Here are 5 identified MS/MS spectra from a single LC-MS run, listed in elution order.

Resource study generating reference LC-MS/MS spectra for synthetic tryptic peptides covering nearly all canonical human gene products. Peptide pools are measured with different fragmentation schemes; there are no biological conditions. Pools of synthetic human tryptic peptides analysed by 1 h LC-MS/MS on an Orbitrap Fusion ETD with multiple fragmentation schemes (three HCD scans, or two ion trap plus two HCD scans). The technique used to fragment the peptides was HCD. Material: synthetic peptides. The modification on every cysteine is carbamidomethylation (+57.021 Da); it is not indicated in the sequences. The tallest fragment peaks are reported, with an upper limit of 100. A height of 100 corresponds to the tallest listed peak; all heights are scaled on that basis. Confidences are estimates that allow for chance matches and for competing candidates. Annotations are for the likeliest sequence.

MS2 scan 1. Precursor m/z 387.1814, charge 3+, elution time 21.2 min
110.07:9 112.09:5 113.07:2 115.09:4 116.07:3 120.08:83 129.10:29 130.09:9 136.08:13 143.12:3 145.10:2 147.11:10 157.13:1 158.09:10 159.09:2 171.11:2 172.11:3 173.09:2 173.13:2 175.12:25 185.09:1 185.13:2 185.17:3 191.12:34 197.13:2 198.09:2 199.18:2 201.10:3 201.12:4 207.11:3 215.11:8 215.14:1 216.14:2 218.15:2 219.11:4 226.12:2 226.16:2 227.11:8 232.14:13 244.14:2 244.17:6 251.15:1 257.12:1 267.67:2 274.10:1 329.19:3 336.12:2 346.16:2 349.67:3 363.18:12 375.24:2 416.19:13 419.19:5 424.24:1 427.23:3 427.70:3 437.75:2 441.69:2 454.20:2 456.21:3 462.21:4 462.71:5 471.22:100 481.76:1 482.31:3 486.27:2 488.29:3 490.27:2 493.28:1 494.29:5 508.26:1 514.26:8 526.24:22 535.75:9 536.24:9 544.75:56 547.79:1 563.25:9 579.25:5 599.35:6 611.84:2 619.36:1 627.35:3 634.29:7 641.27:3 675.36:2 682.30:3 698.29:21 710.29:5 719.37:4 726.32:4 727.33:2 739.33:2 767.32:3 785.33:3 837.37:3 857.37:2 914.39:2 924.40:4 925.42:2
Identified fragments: 175.12 = y1 +R; 232.14 = y2 +G; 363.18 = y3 +M; 526.24 = y4 +Y; 641.27 = y5 +D; 698.29 = y6 +G; 427.70 = y7(2+) +R; 471.22 = y8(2+) +S; 544.75 = y9(2+) +F; 219.11 = b2 +AF; 634.29 = b6; 158.09 = y1-NH3; 215.11 = y2-NH3; 346.16 = y3-NH3; 837.37 = y7-NH3; 419.19 = y7-NH3(2+); 924.40 = y8-NH3; 462.21 = y8-H2O(2+); 462.71 = y8-NH3(2+); 535.75 = y9-H2O(2+); 536.24 = y9-NH3(2+); 191.12 = a2; 244.14 = SR internal; 336.12 = GDY internal; 416.19 = SRGD internal; 112.09 = imm(R-NH3); 120.08 = imm(F); 136.08 = imm(Y)
Best match: AFSRGDYMGR
Reliability: confident
PTMs: none
Monoisotopic mass: 1158.5240 Da
Bonds covered: 9 of 9
Observed mass: 1158.522 Da

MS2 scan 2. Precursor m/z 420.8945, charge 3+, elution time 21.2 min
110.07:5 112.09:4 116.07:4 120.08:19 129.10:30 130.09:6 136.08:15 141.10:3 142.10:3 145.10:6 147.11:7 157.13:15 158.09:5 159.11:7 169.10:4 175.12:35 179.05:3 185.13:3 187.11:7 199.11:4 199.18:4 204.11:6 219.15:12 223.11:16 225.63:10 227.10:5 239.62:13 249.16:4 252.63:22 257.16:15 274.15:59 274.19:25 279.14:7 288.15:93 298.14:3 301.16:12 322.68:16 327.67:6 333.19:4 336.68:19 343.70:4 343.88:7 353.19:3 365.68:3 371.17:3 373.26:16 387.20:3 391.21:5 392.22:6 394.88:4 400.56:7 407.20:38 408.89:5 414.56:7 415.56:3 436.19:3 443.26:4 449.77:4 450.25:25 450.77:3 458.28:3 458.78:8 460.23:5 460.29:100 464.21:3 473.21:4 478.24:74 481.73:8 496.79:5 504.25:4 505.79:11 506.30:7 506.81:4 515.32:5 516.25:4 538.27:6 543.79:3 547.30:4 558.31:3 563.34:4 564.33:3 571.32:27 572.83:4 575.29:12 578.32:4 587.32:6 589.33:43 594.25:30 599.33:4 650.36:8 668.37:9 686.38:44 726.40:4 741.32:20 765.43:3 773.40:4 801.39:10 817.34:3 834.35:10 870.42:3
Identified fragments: 175.12 = y1 +R; 274.19 = y2 +V; 373.26 = y3 +V; 460.29 = y4 +S; 589.33 = y5 +E; 686.38 = y6 +P; 343.70 = y6(2+); 392.22 = y7(2+) +P; 505.79 = y9(2+) +RA; 587.32 = y10(2+) +Y; 407.20 = b3 +SYR; 204.11 = b3(2+); 478.24 = b4 +A; 239.62 = b4(2+); 575.29 = b5 +P; 288.15 = b5(2+); 336.68 = b6(2+) +P; 801.39 = b7 +E; 543.79 = b10(2+) +SVV; 158.09 = y1-NH3; 257.16 = y2-NH3; 443.26 = y4-NH3; 571.32 = y5-H2O; 668.37 = y6-H2O; 765.43 = y7-H2O; 496.79 = y9-H2O(2+); 578.32 = y10-H2O(2+); 460.23 = b4-H2O; 279.14 = b5-H2O(2+); 327.67 = b6-H2O(2+); 870.42 = b8-H2O; 223.11 = a2; 450.25 = a4; 547.30 = a5; 773.40 = a7; 141.10 = AP-CO internal; 159.11 = SV-CO internal; 169.10 = AP internal; 187.11 = SV internal; 199.11 = PE-CO internal; 227.10 = PE internal; 391.21 = YRA internal; 112.09 = imm(R-NH3); 136.08 = imm(Y)
Best match: SYRAPPESVVR
Reliability: confident
PTMs: none
Monoisotopic mass: 1259.6622 Da
Bonds covered: 10 of 10
Observed mass: 1259.662 Da

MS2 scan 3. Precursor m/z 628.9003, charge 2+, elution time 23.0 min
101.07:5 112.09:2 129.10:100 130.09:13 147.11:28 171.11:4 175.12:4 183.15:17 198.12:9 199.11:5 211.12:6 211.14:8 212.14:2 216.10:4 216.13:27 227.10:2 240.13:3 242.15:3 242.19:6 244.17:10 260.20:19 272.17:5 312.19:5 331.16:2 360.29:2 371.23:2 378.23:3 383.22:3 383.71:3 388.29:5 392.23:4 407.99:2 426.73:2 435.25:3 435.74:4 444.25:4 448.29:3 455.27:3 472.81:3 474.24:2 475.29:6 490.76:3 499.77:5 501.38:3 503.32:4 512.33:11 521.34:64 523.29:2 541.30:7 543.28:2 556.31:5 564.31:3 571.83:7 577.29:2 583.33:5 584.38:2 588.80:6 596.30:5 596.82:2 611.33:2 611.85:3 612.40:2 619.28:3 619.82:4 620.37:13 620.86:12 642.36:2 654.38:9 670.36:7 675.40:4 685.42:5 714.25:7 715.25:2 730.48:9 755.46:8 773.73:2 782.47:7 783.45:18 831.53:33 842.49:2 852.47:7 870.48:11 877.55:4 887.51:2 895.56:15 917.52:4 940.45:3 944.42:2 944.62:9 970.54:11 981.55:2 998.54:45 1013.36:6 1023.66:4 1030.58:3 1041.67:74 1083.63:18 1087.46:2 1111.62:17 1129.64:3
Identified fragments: 147.11 = y1 +K; 260.20 = y2 +I; 388.29 = y3 +K; 501.38 = y4 +I; 730.48 = y6 +TQ; 831.53 = y7 +T; 944.62 = y8 +L; 472.81 = y8(2+); 1041.67 = y9 +P; 521.34 = y9(2+); 216.13 = b2 +SK; 129.10 = y1-H2O; 130.09 = y1-NH3; 242.19 = y2-H2O; 612.40 = y5-NH3; 1023.66 = y9-H2O; 512.33 = y9-H2O(2+); 198.12 = b2-H2O; 199.11 = b2-NH3; 611.33 = b6-NH3; 312.19 = PLT internal; 331.16 = TTQ internal; 444.25 = LTTQ internal; 541.30 = PLTTQ internal; 654.38 = PLTTQI internal; 101.07 = imm(Q)
Best match: SKPLTTQIKIK
Reliability: confident
PTMs: none
Monoisotopic mass: 1255.7864 Da
Bonds covered: 8 of 10
Observed mass: 1255.786 Da

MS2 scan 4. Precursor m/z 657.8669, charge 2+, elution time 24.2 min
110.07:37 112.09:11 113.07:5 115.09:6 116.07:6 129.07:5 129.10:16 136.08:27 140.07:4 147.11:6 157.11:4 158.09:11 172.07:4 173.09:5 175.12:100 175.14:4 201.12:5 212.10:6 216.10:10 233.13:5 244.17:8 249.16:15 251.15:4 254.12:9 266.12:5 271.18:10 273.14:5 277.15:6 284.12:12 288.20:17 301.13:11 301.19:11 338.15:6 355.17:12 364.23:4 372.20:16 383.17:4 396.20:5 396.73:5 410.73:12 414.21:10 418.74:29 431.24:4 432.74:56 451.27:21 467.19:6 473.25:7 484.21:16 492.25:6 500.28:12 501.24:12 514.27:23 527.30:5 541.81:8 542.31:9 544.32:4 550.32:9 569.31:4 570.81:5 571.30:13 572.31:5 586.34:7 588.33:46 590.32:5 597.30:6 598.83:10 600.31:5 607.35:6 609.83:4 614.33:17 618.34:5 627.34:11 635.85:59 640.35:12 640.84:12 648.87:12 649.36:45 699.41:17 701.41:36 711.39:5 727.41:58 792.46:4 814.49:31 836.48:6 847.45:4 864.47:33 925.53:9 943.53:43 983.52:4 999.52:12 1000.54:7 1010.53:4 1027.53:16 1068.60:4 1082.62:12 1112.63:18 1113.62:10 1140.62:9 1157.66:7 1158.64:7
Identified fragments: 175.12 = y1 +R; 288.20 = y2 +I; 451.27 = y3 +Y; 588.33 = y4 +H; 701.41 = y5 +I; 814.49 = y6 +I; 943.53 = y7 +E; 550.32 = y8(2+) +R; 607.35 = y9(2+) +N; 216.10 = b2 +TN; 372.20 = b3 +R; 501.24 = b4 +E; 614.33 = b5 +I; 727.41 = b6 +I; 864.47 = b7 +H; 432.74 = b7(2+); 1027.53 = b8 +Y; 514.27 = b8(2+); 1140.62 = b9 +I; 570.81 = b9(2+); 157.11 = y1-H2O; 158.09 = y1-NH3; 271.18 = y2-NH3; 571.30 = y4-NH3; 925.53 = y7-H2O; 1082.62 = y8-NH3; 541.81 = y8-NH3(2+); 598.83 = y9-NH3(2+); 355.17 = b3-NH3; 484.21 = b4-NH3; 597.30 = b5-NH3; 847.45 = b7-NH3; 473.25 = a4; 699.41 = a6; 1112.63 = a9; 648.87 = parent-H2O(2+); 649.36 = parent-NH3(2+); 249.16 = YI-CO internal; 251.15 = IH internal; 273.14 = HY-CO internal; 277.15 = YI internal; 301.13 = HY internal; 364.23 = IIH internal; 414.21 = IHY internal; 527.30 = IIHY internal; 110.07 = imm(H); 112.09 = imm(R-NH3); 136.08 = imm(Y); 542.31 = y8-NH3(2+) isotope
Best match: TNREIIHYIR
Reliability: confident
PTMs: none
Monoisotopic mass: 1313.7204 Da
Bonds covered: 9 of 9
Observed mass: 1313.719 Da

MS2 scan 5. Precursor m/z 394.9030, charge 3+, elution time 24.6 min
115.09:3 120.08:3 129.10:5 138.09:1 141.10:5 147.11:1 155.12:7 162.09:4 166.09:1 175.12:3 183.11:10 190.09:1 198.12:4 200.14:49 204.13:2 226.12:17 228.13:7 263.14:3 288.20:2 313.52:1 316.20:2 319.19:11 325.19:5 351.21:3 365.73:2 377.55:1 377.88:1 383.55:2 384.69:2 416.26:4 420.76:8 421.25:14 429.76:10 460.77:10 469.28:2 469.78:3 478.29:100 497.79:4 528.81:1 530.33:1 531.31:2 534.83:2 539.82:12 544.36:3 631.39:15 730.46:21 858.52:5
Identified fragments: 175.12 = y1 +R; 288.20 = y2 +L; 416.26 = y3 +Q; 544.36 = y4 +K; 631.39 = y5 +S; 316.20 = y5(2+); 730.46 = y6 +V; 365.73 = y6(2+); 858.52 = y7 +Q; 429.76 = y7(2+); 478.29 = y8(2+) +P; 319.19 = y8(3+); 534.83 = y9(2+) +L; 228.13 = b2 +NL; 325.19 = b3 +P; 420.76 = y7-H2O(2+); 421.25 = y7-NH3(2+); 469.28 = y8-H2O(2+); 469.78 = y8-NH3(2+); 200.14 = a2; 198.12 = PQ-CO internal; 226.12 = PQ internal
Best match: NLPQVSKQLR
Reliability: confident
PTMs: none
Monoisotopic mass: 1181.6881 Da
Bonds covered: 9 of 9
Observed mass: 1181.687 Da